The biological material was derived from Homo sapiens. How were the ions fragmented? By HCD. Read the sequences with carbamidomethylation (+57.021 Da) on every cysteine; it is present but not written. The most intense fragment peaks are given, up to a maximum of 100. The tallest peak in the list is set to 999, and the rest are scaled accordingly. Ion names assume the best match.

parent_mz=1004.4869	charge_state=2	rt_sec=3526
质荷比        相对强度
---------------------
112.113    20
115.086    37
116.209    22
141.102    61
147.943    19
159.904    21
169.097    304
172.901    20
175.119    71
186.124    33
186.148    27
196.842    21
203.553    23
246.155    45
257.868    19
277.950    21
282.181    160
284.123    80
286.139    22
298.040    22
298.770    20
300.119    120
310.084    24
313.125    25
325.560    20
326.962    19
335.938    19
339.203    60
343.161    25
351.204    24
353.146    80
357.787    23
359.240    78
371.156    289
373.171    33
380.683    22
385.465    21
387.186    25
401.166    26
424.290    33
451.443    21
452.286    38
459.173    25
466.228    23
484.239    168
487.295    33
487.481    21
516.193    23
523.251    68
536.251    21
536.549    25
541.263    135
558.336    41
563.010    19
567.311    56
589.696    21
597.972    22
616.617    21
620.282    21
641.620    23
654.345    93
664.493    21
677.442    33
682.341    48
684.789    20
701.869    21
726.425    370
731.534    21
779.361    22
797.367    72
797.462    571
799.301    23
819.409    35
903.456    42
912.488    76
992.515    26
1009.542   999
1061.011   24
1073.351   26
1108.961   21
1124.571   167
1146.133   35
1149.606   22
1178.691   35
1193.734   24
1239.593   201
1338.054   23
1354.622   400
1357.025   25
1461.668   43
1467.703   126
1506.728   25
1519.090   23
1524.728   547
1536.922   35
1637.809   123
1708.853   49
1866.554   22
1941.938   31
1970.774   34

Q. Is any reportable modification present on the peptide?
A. No, there is none to report.

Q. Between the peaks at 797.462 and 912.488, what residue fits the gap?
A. The spacing comes out at 115.026. That corresponds to aspartate (D), residue mass 115.027.

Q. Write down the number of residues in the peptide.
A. It contains 20 residues.

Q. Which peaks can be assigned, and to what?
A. 175.119: y1 +R; 246.155: y2 +A; 359.240: y3 +L; 487.295: y4 +Q; 558.336: y5 +A; 726.425: y7 +PA; 797.462: y8 +A; 912.488: y9 +D; 1009.542: y10 +P; 1124.571: y11 +D; 1239.593: y12 +D; 1354.622: y13 +D; 1467.703: y14 +L; 1524.728: y15 +G; 1637.809: y16 +L; 819.409: y16²⁺; 1708.853: y17 +A; 903.456: y18²⁺ +P; 300.119: b3 +SDP; 371.156: b4 +A; 484.239: b5 +L; 541.263: b6 +G; 654.345: b7 +L; 992.515: y10-NH3; 1506.728: y15-H2O; 353.146: b4-H2O; 466.228: b5-H2O; 523.251: b6-H2O; 343.161: a4; 141.102: int. PA-CO; 169.097: int. PA; 282.181: int. PAL; 284.123: int. DPA; 286.139: int. GLD; 339.203: int. PALG; 401.166: int. GLDD; 452.286: int. PALGL; 459.173: int. LDDD; 567.311: int. PALGLD

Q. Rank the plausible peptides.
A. SDPALGLDDDPDAPAAQLAR
ID confidence: confident, 99%

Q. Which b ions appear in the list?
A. b3, b4, b5, b6 and b7.